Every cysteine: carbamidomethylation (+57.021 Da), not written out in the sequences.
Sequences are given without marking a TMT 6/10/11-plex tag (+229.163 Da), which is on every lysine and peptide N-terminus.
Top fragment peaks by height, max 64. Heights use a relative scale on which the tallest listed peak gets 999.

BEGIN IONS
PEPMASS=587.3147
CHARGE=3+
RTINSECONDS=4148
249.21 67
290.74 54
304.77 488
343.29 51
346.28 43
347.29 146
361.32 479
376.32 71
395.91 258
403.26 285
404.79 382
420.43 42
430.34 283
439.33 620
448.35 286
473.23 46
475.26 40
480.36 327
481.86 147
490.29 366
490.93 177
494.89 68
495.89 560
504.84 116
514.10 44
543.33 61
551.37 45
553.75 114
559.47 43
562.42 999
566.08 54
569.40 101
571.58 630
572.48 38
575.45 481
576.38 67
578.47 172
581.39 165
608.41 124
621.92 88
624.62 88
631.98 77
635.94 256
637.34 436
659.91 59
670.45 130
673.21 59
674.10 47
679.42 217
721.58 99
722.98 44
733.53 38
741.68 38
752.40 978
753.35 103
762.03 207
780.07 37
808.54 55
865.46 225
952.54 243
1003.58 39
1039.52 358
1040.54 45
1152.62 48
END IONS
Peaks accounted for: y(3) +GNR (346.28), y(4) +G (403.26), y(5) +S (490.29), y(6) +F (637.34), y(7) +D (752.40), y(8) +I (865.46), y(9) +S (952.54), y(10) +S (1039.52), y(11) +L (1152.62), b(1) +L (343.29), b(2) +H (480.36), b(3) +Q (608.41), b(3)^2 (304.77), b(4) +L (721.58), b(4)^2 (361.32), b(5) +S (808.54), b(5)^2 (404.79), b(6)^2 +S (448.35), b(7)^2 +I (504.84), b(8)^2 +D (562.42), b(9)^2 +F (635.94), b(10)^2 +S (679.42), y(12)-H2O^2 (631.98), b(7)-H2O^2 (495.89), b(10)-H2O^2 (670.45), prec-H2O^3 (581.39), y(7) M+1 (753.35), y(10) M+1 (1040.54)
Top candidate: LHQLSSIDFSGGNR
Conf.: 99%
Next best: none
Modifications: only the fixed ones
Calculated monoisotopic mass: 1758.9216 Da
Share of listed intensity explained: 63%
Bond coverage: 11 of 13
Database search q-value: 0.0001
From protein: Low-density lipoprotein receptor-related protein 8 (LRP8, Q14114)
Protein positions: 605-618
Organism: Homo sapiens
Measured neutral mass: 1758.922 Da

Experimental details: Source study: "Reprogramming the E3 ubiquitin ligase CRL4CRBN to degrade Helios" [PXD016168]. This sample is of Homo sapiens origin. The sample: run type: fraction series; strain: Jurkat; material: cells; health: T-cell acute lymphoblastic leukemia cell line; time: 4 hours; tmt channels: vehicle (DMSO) x3, ALV1 1 µM, ALV2 1 µM; fraction: 10. Protein cleavage by trypsin. Acquisition: CID on Orbitrap Fusion Lumos. The fragment scans are low resolution (about ±0.5 m/z).